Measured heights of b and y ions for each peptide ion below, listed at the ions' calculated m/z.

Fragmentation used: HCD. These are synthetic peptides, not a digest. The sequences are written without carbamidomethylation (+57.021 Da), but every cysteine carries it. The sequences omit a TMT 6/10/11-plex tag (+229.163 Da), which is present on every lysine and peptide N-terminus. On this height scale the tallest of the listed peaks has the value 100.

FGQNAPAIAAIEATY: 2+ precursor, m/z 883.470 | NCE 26
182.081=17% (y1),
283.129=33% (y2),
354.166=11% (y3),
483.209=17% (y4),
596.293=6% (y5),
676.362=11% (b4),
747.399=100% (b5),
851.451=11% (y8),
915.489=56% (b7),
1028.573=78% (b8),
1099.610=67% (b9),
1170.647=100% (b10),
1283.731=44% (b11),
1412.774=17% (b12),
1483.811=6% (b13)

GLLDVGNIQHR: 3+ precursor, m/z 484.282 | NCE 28
156.593=2% (y2^2),
175.119=9% (y1),
277.164=6% (y4^2),
312.178=13% (y2),
334.185=7% (y5^2),
362.696=18% (y6^2),
400.276=15% (b2),
412.230=34% (y7^2),
440.236=31% (y3),
469.744=1% (y8^2),
513.360=14% (b3),
553.320=14% (y4),
628.387=100% (b4),
638.864=2% (b10^2),
667.363=15% (y5),
724.385=30% (y6),
727.455=11% (b5),
784.477=15% (b6),
823.453=2% (y7),
898.520=15% (b7),
938.480=2% (y8),
1011.604=2% (b8)

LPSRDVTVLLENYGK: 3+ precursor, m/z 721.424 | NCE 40
342.224=4% (b4^2),
343.254=58% (b1),
376.276=48% (y1),
399.737=39% (b5^2),
433.297=100% (y2),
440.307=2% (b2),
449.271=4% (b6^2),
499.795=35% (b7^2),
533.311=1% (y7^2),
549.329=48% (b8^2),
596.361=54% (y3),
605.871=66% (b9^2),
662.414=27% (b10^2),
683.440=2% (b4),
710.403=56% (y4),
726.935=25% (b11^2),
783.956=18% (b12^2),
798.467=18% (b5),
818.467=2% (y12^2),
839.446=49% (y5),
865.488=4% (b13^2),
893.999=2% (b14^2),
897.536=4% (b6),
910.509=26% (y14^2),
952.530=32% (y6),
998.583=16% (b7),
1065.614=16% (y7),
1097.652=18% (b8),
1164.683=5% (y8),
1210.736=20% (b9),
1265.730=5% (y9),
1323.820=5% (b10),
1364.799=4% (y10),
1452.862=5% (b11),
1479.826=2% (y11),
1566.905=5% (b12)

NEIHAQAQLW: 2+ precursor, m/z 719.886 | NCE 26
205.097=3% (y1),
318.181=5% (y2),
397.722=3% (b5^2),
446.240=2% (y3),
461.751=20% (b6^2),
473.256=3% (b2),
497.269=28% (b7^2),
517.277=2% (y4),
561.299=100% (b8^2),
586.340=7% (b3),
617.841=53% (b9^2),
645.336=1% (y5),
716.373=1% (y6),
723.399=12% (b4),
794.436=10% (b5),
853.432=2% (y7),
922.494=9% (b6),
993.531=8% (b7),
1121.590=4% (b8)

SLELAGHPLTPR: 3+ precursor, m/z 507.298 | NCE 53
175.119=32% (y1),
272.172=28% (y2),
317.202=65% (b1),
373.219=9% (y3),
430.286=41% (b2),
486.303=11% (y4),
559.329=100% (b3),
583.356=21% (y5),
672.413=25% (b4),
743.450=8% (b5),
800.472=4% (b6)